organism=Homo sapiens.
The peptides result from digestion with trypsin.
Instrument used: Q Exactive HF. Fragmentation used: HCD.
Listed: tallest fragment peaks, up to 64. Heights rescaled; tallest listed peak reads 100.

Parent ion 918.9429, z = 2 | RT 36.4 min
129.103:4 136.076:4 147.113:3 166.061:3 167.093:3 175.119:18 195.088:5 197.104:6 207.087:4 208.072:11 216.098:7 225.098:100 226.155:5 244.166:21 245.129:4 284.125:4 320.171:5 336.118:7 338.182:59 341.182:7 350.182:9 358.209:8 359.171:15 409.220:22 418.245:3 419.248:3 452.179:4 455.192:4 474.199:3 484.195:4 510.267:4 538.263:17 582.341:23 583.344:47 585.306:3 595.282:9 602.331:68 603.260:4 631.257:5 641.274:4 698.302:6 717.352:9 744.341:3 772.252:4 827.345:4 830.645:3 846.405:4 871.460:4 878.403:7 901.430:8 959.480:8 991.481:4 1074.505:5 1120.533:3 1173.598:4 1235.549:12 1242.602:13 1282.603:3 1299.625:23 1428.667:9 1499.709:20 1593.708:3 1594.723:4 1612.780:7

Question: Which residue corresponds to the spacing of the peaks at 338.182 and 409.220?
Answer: Delta = 71.038; match: alanine (A) (residue mass 71.037).

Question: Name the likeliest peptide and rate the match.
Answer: SHIAEGPADLEDPFNPK (99%)

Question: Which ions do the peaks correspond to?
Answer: b2 = 225.098, y5 = 602.331, b3 = 338.182, y12 = 1299.625, b4 = 409.220, y2 = 244.166, y14 = 1499.709, b5 = 538.263, int PFN = 359.171, y11 = 1242.602, b12 = 1235.549, y6 = 717.352, y13 = 1428.667, b6 = 595.282, y3 = 358.209, y8 = 959.480, y15 = 1612.780, y3-NH3 = 341.182, b9 = 878.403, a2 = 197.104, y2-H2O = 226.155, b3-H2O = 320.171, y9 = 1074.505, a5 = 510.267, b10 = 991.481, b15 isotope = 1594.723, int PF = 245.129, int EGP = 284.125, y7 = 846.405, b2-H2O = 207.087, int PADLED = 641.274, y1-H2O = 129.103, y1 = 147.113, y5-NH3 = 585.306, y12-NH3 = 1282.603, int DPFN = 474.199, b11 = 1120.533, b15 = 1593.708

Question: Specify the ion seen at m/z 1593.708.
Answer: m/z: 1593.708 | Ion: b15 | Description: the first 15 residues (SHIAEGPADLEDPFN), charge 1+